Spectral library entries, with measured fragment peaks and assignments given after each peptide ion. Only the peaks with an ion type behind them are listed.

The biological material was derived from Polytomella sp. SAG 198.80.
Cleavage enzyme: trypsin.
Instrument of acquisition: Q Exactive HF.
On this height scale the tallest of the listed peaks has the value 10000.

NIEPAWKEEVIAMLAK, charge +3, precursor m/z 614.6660
129.102, 1106 (y1-H2O)
159.091, 1245 (immonium W)
200.139, 5047 (a2)
201.123, 969 (y2-NH3)
218.150, 1191 (y2)
228.134, 1702 (b2)
357.175, 1002 (b3)
462.273, 1436 (y4)
533.312, 2696 (y5)
646.391, 2735 (y6)
741.353, 1572 (internal PAWKEE)
743.406, 5065 (y13²⁺)
745.464, 1430 (y7)
799.419, 2164 (y14-NH3²⁺)
874.503, 4005 (y8)
951.453, 2496 (b8-NH3)
1003.541, 10000 (y9)
1131.639, 6991 (y10)
Conf.: confident, 99%